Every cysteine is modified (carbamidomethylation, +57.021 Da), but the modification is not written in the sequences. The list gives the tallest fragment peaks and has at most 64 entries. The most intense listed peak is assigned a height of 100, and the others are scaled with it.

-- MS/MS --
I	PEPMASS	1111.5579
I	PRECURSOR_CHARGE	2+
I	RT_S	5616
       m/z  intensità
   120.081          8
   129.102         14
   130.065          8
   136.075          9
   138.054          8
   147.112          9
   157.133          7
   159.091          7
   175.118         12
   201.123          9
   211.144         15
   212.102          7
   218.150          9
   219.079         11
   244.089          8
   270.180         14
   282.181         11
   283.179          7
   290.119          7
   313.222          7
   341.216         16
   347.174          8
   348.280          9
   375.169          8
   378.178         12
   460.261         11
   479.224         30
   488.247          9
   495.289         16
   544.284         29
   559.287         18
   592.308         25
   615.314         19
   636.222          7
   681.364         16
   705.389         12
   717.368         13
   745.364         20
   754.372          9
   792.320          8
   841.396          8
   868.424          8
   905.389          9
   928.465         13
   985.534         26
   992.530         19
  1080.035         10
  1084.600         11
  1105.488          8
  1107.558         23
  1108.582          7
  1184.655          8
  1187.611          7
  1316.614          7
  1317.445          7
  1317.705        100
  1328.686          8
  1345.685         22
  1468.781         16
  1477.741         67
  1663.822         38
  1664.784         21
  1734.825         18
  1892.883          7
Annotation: y1 at 147.112, y2 at 218.150, y3 at 378.178, y4 at 479.224, y5 at 592.308, y6 at 705.389, y9 at 992.530, y10 at 1107.558, y12 at 1317.705, y13 at 1477.741, y14 at 1663.822, y15 at 1734.825, b3 at 270.180, b4 at 341.216, b5 at 488.247, b6 at 559.287, b7 at 745.364, b8 at 905.389, y2-NH3 at 201.123, b6-CH4SO at 495.289, b7-CH4SO at 681.364, b8-CH4SO at 841.396, a2 at 129.102, a4 at 313.222, a7 at 717.368, internal PI at 211.144, internal AM[Oxidation] at 219.079, internal LTC at 375.169, imm. W at 159.091
Potential peptides:
* GVLAM[Oxidation]AWCPIDSSLLLTCAK [secure]
Modifications: oxidation on M5
Formula: C97H160N24O29S3
Monoisotopic mass: 2221.0945 Da
Error: +3.0 ppm
Backbone bonds with an ion: 14 of 19
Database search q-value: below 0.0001
Precursor neutral mass: 2221.101 Da
Stretches of unproven order: G1-L3, P9-I10, S12-L14

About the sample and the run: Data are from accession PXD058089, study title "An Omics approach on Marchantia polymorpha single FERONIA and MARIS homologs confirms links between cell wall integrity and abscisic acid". Organism(s): Marchantia polymorpha. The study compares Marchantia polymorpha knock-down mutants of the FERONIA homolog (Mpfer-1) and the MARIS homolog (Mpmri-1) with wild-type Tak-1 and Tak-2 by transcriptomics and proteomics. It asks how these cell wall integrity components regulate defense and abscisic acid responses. Sample details: run type: fraction series; material: thallus with rhizoids; pooled conditions: Tak-1, Tak-2, Mpfer-1, Mpmri-1; extract: strong cation exchange fractionation; fraction: SCX fraction 8. Proteins were digested with trypsin. Precursors were fragmented using HCD; instrument: Q Exactive Plus.